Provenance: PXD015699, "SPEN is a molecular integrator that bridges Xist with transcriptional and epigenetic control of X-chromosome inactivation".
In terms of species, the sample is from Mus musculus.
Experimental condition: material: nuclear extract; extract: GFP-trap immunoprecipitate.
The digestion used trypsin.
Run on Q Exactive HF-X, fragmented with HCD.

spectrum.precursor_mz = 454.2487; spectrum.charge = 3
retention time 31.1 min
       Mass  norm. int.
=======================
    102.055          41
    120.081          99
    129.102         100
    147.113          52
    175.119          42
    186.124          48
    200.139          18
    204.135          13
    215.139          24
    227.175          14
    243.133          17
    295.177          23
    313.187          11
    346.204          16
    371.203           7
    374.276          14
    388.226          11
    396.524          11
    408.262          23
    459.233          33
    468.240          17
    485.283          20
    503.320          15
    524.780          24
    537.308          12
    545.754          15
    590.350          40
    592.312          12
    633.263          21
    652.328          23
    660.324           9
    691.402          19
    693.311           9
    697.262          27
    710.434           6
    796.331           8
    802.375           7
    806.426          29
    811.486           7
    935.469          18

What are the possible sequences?
QALLEDTSEKVK
Probability: 99%
Alternatives: n/a

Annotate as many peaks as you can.
  147.11 y1
  374.28 y3
  503.32 y4
  590.35 y5
  691.40 y6
  346.20 y6 2+
  806.43 y7
  935.47 y8
  468.24 y8 2+
  524.78 y9 2+
  313.19 b3
  129.10 y1-H2O
  459.23 y8-H2O 2+
  295.18 b3-H2O
  408.26 b4-H2O
  537.31 b5-H2O
  652.33 b6-H2O
  102.06 immonium E

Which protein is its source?
Kinesin-like protein KIF20A (Kif20a, P97329), residues 54 to 65.

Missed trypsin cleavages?
1, C-terminal to K10.

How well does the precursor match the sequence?
Using the theoretical m/z of 454.2488, one obtains an error of -0.2 ppm.

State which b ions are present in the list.
b3.